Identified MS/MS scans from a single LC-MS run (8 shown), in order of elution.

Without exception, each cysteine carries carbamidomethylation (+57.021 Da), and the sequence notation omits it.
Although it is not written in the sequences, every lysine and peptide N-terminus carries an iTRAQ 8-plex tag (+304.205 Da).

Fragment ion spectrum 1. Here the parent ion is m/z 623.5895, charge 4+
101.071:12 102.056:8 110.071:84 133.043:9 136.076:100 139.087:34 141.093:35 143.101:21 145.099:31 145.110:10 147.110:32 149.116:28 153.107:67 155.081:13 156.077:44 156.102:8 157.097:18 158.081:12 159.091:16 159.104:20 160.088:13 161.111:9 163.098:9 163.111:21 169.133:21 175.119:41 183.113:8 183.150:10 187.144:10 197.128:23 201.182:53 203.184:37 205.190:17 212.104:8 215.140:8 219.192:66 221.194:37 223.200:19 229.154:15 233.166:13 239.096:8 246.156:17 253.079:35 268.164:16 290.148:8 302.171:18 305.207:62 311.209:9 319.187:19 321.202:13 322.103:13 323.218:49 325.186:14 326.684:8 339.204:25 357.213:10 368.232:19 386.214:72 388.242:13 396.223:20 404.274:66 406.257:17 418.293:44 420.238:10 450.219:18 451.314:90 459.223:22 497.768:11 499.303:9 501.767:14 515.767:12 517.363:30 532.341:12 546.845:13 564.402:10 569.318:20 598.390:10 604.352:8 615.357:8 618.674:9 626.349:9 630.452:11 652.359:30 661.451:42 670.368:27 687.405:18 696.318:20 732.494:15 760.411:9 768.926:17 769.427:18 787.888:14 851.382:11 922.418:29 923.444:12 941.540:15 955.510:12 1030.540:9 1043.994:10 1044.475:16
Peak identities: {"110.071": "immonium H", "136.076": "immonium Y", "406.257": "b1", "451.314": "y1", "564.402": "y2", "569.318": "b2", "652.359": "b3-H2O", "661.451": "y3", "670.368": "b3", "732.494": "y4", "760.411": "y11-NH3++", "768.926": "y11++", "769.427": "y11++ isotope", "955.510": "b6"}
Assignment: TYTLGDPNNNDLHAPIK
Match confidence: 99%
Modifications: only the fixed ones
Backbone bonds with an ion: 8 of 16

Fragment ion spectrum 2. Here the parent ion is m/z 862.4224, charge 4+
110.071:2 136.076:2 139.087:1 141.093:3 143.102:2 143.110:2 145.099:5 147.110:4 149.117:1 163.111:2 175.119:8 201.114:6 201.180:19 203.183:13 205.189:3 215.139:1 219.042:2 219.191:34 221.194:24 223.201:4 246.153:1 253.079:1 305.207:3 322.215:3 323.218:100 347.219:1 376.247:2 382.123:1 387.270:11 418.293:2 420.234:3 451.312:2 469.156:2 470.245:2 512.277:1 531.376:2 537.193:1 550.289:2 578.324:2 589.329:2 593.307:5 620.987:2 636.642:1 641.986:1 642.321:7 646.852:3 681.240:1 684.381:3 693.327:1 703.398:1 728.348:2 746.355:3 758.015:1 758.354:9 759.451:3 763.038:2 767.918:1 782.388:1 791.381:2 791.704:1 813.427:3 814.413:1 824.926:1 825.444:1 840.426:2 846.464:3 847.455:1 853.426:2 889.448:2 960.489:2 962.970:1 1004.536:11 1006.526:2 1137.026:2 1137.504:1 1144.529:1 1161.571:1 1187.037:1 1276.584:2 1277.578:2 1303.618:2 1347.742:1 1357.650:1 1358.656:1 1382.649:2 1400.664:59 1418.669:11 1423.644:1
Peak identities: {"110.071": "immonium H", "175.119": "y1", "246.153": "y2", "470.245": "y4", "512.277": "b8+++", "550.289": "b9+++", "578.324": "b5++", "593.307": "b10+++", "642.321": "b11+++", "646.852": "b6++", "684.381": "y6", "703.398": "b7++", "767.918": "b8++", "791.704": "b15+++", "813.427": "y7", "824.926": "b9++", "889.448": "b10++", "960.489": "y8", "962.970": "b11++", "1137.504": "y19-H2O++", "1144.529": "y10-NH3", "1161.571": "y10", "1276.584": "y11", "1277.578": "y11 isotope", "1423.644": "y12"}
Assignment: KSTDDHLENEM(+15.99)VFDSNFETLSHAR
Match confidence: 90%
Modifications: oxidation on M11
Backbone bonds with an ion: 17 of 23

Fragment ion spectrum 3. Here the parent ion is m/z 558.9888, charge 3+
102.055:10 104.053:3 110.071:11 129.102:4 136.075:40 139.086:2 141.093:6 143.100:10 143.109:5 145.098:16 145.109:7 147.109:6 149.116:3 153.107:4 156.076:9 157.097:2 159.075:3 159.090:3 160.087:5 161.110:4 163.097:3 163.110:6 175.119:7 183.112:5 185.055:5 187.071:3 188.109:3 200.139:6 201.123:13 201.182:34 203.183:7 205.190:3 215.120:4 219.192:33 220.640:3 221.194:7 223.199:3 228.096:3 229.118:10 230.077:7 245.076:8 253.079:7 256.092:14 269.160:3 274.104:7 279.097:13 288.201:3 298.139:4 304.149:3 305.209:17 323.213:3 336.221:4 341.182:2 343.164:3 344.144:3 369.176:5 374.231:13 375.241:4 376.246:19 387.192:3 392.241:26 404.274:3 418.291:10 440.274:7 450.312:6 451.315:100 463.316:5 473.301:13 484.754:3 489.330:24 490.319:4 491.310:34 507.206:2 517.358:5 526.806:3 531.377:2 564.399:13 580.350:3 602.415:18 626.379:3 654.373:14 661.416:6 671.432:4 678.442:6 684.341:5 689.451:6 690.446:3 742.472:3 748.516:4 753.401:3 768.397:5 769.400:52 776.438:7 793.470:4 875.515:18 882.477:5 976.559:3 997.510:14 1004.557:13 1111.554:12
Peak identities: {"136.075": "immonium Y", "305.209": "cleaved tag", "344.144": "internal DLD", "392.241": "b1", "451.315": "y1", "463.316": "a2", "473.301": "b2-H2O", "491.310": "b2", "507.206": "internal YDLD", "564.399": "y2", "626.379": "a3", "654.373": "b3", "661.416": "y3-NH3", "678.442": "y3", "769.400": "b4", "776.438": "y4-NH3", "793.470": "y4", "882.477": "b5", "997.510": "b6", "1004.557": "y6-NH3", "1111.554": "b7"}
Assignment: SVYDLDNIK
Match confidence: 99%
Modifications: only the fixed ones
Backbone bonds with an ion: 8 of 8

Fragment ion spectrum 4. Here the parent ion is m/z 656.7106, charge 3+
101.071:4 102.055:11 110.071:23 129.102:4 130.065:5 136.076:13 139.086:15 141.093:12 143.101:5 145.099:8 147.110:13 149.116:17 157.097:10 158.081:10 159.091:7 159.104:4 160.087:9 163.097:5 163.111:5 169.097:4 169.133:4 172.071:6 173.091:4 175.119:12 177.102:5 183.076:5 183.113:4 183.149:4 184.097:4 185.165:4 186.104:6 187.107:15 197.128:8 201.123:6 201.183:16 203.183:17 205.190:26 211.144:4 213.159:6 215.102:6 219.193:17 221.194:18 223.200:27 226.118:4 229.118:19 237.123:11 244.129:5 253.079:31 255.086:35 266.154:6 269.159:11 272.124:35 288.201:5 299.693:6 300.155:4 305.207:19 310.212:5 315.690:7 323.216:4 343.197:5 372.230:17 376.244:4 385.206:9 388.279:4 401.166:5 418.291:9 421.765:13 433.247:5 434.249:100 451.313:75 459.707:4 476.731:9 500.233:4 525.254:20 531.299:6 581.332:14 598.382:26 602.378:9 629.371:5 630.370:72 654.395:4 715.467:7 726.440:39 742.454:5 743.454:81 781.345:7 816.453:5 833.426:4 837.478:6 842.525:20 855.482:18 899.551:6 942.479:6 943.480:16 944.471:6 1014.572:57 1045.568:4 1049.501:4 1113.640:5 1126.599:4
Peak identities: {"102.055": "immonium E", "272.124": "internal VGD", "299.693": "y2++", "300.155": "internal VEA", "310.212": "internal PVI", "385.206": "internal IVGD", "401.166": "internal GDVE", "434.249": "b1", "451.313": "y1", "531.299": "b2", "598.382": "y2", "602.378": "a3", "630.370": "b3", "726.440": "y4", "743.454": "b4", "837.478": "y5-H2O", "842.525": "b5", "855.482": "y5", "899.551": "b6", "1014.572": "b7", "1113.640": "b8", "1126.599": "y8"}
Assignment: EPVIVGDVEAGFK
Match confidence: 99%
Modifications: only the fixed ones
Backbone bonds with an ion: 11 of 12
Species: Penaeus vannamei

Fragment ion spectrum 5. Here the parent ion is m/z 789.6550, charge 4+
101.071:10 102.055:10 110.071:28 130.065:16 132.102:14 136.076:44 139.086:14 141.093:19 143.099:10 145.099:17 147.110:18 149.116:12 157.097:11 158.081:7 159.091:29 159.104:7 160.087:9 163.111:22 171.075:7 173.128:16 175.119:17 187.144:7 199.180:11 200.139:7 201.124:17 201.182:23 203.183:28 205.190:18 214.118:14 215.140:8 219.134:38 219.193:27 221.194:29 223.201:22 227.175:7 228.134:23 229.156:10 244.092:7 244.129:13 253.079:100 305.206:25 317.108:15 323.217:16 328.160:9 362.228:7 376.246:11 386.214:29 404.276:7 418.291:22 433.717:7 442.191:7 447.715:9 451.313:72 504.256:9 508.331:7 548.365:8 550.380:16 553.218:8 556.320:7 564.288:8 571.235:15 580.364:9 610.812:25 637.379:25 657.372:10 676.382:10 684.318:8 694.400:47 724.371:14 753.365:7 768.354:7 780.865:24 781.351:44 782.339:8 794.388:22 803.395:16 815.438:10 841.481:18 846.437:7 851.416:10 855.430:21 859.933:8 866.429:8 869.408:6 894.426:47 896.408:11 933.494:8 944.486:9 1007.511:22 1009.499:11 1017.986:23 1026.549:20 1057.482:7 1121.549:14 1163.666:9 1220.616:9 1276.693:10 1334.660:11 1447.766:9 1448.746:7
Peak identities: {"102.055": "immonium E", "228.134": "internal IGG", "244.092": "internal GGE", "328.160": "internal NVN", "362.228": "b1", "451.313": "y1", "564.288": "b3", "580.364": "y2", "637.379": "y3", "676.382": "y4-H2O", "694.400": "y4", "781.351": "b5", "841.481": "y5", "846.437": "y15-NH3++", "866.429": "a6", "894.426": "b6", "1007.511": "b7", "1026.549": "y8", "1121.549": "b8", "1220.616": "b9", "1334.660": "b10", "1447.766": "b11"}
Assignment: GSDCGIINVNIPTNGAEIGGAFGGEK
Match confidence: 99%
Modifications: only the fixed ones
Backbone bonds with an ion: 15 of 25
Species: Penaeus vannamei

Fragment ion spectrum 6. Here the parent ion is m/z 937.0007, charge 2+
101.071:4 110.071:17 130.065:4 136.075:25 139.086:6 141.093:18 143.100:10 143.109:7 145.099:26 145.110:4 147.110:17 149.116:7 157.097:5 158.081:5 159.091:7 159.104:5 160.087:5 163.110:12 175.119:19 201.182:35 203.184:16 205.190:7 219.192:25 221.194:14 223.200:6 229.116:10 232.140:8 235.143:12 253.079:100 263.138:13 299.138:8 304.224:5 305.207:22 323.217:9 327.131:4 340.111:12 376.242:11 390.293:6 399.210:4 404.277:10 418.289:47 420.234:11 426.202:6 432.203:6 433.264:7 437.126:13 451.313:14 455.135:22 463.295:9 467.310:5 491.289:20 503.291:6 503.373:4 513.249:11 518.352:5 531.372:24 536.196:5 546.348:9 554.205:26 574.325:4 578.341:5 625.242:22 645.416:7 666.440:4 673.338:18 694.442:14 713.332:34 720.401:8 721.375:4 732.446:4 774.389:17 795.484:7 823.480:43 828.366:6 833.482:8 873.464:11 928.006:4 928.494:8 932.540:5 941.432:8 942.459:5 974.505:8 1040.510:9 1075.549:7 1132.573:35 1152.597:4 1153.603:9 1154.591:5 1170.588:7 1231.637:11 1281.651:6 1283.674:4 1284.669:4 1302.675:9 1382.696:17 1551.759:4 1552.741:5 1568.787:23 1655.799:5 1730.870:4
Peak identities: {"101.071": "immonium Q", "110.071": "immonium H", "159.091": "immonium W", "175.119": "y1", "399.210": "y3", "463.295": "a1", "491.289": "b1", "513.249": "y4", "574.325": "b2-H2O", "713.332": "y6", "720.401": "b3", "828.366": "y7", "833.482": "b4", "928.006": "precursor-H2O++", "928.494": "precursor-NH3++", "932.540": "b5", "941.432": "y8", "1040.510": "y9", "1153.603": "y10", "1281.651": "y11", "1382.696": "y12"}
Assignment: WTQLVLDAENHSR
Match confidence: 99%
Modifications: only the fixed ones
Backbone bonds with an ion: 10 of 12

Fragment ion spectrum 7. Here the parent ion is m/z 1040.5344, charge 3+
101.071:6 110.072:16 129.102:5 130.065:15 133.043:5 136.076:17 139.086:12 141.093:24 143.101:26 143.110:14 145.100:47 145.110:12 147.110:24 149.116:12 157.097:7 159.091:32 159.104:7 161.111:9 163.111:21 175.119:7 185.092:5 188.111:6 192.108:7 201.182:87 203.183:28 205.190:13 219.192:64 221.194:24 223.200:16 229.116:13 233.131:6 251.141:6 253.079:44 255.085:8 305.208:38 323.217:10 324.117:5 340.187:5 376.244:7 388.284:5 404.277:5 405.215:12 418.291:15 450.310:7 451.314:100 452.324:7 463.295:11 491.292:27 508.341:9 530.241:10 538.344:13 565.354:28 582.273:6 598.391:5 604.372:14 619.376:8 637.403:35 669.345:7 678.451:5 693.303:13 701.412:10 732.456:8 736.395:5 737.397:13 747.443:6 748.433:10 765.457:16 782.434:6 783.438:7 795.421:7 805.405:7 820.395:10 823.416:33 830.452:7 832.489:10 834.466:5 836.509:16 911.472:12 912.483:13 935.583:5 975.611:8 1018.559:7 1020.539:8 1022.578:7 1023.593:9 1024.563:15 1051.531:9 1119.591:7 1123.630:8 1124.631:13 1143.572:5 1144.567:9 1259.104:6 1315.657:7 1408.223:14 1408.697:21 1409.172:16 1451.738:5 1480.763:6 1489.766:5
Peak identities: {"159.091": "immonium W", "451.314": "y1", "463.295": "a1", "491.292": "b1", "598.391": "y2", "604.372": "b2", "832.489": "y4", "834.466": "b4", "1018.559": "y6", "1020.539": "b6", "1051.531": "b15++", "1119.591": "b7", "1143.572": "y17++", "1144.567": "b17++"}
Assignment: WLTEGEVPRPTWETDADFSFK
Match confidence: 90%
Modifications: only the fixed ones
Backbone bonds with an ion: 9 of 20
Species: Penaeus vannamei

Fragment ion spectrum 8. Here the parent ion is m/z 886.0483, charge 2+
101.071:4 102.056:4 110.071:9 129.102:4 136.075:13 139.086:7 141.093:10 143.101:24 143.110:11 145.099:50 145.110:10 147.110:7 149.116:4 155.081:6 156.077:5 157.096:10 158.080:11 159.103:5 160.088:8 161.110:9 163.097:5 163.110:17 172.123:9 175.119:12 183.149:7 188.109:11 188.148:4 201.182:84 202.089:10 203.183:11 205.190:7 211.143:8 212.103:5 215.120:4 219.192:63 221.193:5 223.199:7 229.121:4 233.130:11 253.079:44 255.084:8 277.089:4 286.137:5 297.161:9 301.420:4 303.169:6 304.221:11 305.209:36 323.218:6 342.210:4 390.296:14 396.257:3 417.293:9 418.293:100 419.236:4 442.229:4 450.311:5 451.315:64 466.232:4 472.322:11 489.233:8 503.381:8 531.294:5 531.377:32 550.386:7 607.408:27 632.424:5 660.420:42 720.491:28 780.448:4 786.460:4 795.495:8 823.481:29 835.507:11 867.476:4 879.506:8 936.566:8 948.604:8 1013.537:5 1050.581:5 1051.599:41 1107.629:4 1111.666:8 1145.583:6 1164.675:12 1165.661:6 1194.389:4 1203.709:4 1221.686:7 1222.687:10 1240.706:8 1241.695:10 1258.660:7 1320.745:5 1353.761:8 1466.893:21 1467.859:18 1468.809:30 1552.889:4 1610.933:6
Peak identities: {"102.056": "immonium E", "136.075": "immonium Y", "286.137": "internal DIG", "305.209": "cleaved tag", "390.296": "a1", "418.293": "b1", "451.315": "y1", "503.381": "a2", "531.377": "b2", "550.386": "y2", "607.408": "y3", "632.424": "a3", "660.420": "b3", "720.491": "y4", "823.481": "b4", "835.507": "y5", "936.566": "b5", "948.604": "y6", "1051.599": "b6", "1111.666": "y7", "1164.675": "b7", "1203.709": "b8-H2O", "1221.686": "b8", "1222.687": "y8-H2O", "1240.706": "y8", "1320.745": "b9", "1353.761": "y9"}
Assignment: LLEYIDIGVK
Match confidence: 99%
Modifications: only the fixed ones
Backbone bonds with an ion: 9 of 9
Species: Penaeus vannamei

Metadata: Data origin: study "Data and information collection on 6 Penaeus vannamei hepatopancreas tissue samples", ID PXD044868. The biological source of the sample is Penaeus vannamei. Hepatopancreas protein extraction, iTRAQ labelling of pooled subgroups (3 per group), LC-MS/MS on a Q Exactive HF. Sample details: material: hepatopancreas; treatment: white spot syndrome virus infection; time: 12 h post infection. Proteins were digested with trypsin. The data come from Q Exactive HF.